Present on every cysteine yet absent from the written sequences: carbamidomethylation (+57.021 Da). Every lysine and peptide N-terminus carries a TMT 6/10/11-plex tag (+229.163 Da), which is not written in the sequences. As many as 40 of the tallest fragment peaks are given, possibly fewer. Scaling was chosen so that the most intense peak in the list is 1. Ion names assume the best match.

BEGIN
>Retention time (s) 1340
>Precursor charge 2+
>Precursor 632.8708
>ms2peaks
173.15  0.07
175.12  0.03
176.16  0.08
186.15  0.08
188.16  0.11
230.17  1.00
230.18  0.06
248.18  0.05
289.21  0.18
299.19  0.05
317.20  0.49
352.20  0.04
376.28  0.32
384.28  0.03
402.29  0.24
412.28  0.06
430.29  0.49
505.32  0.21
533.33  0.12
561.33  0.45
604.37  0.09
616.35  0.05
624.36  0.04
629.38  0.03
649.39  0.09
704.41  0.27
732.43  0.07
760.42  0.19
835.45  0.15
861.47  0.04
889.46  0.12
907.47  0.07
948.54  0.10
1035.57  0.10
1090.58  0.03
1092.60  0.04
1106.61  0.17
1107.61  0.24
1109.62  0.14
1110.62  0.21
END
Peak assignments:
y1+	376.28
y2+	505.32
y4+	704.41
y5+	835.45
y6+	948.54
b1+	317.20
b2+	430.29
b3+	561.33
b5+	760.42
b6+	889.46
y3-NH3+	616.35
b2-H2O+	412.28
a1+	289.21
a2+	402.29
a3+	533.33
a5+	732.43
a6+	861.47
parent-NH3++	624.36
intact tag	230.17
Candidate sequences:
- SLMAQEK (prob. 0.90)
PTMs: only the fixed ones | Elemental formula: C49[13C]8H99N11[15N]2O16S | Theoretical neutral mass: 1263.7263 Da | Error: +0.6 ppm | Explained intensity: 72% | Bonds covered: 5 of 6 | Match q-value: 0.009 | From protein: Amino acid transporter (Slc1a6, A0ABK0L8R0) | Protein positions: 557-563 | Species: Rattus norvegicus | Residues the ladder does not order: A4-Q5

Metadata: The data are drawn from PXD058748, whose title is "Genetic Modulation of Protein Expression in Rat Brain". The sample material stems from Rattus norvegicus. Recorded for this sample: material: whole brain. Peptides were produced with trypsin as the protease. Instrument = Orbitrap Fusion; fragmentation = HCD.